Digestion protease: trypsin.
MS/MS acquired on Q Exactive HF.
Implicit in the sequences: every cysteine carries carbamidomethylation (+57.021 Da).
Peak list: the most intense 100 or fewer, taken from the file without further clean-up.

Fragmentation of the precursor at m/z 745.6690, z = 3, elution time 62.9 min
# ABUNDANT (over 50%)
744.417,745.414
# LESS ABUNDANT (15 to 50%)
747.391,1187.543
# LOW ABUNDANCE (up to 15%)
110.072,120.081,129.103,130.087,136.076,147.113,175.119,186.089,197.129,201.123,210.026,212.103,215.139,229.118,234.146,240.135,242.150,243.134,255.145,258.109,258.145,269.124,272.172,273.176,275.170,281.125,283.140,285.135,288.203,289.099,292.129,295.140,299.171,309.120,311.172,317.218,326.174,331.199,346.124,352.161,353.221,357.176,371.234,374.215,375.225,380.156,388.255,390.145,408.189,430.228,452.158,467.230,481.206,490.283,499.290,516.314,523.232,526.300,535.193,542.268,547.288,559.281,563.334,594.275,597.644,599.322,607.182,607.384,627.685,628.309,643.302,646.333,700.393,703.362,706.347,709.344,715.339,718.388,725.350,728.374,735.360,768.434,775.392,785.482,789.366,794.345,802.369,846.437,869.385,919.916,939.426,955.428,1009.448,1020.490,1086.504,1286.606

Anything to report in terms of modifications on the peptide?
No modifications to list.

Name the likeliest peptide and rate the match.
GGPNATCGAYVTFHSPEDAQR (0.99)

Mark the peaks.
H immonium = 110.072; F immonium = 120.081; Y immonium = 136.076; y1 = 175.119; int. NA = 186.089; int. VT = 201.123; b3 = 212.103; int. GPN = 269.124; int. PNA = 283.140; int. FH = 285.135; int. CGA = 289.099; int. GAY = 292.129; b4-NH3 = 309.120; y3 = 374.215; b5-NH3 = 380.156; int. ATCG = 390.145; int. CGAY = 452.158; b6-NH3 = 481.206; y10²⁺ = 594.275; y6 = 715.339; y12²⁺ = 725.350; y14²⁺ = 789.366; y7 = 802.369; y15²⁺ = 869.385; y16²⁺ = 919.916; y8 = 939.426; y17²⁺ = 955.428; y9 = 1086.504; y10 = 1187.543; y11 = 1286.606

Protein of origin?
Alpha-1 type II collagen, putative (BN1205_081090, B9QER9, Toxoplasma gondii), residues 281 to 301.

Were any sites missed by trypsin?
The peptide contains none.

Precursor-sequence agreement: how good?
The error is +1.8 ppm relative to the theoretical m/z of 745.6676.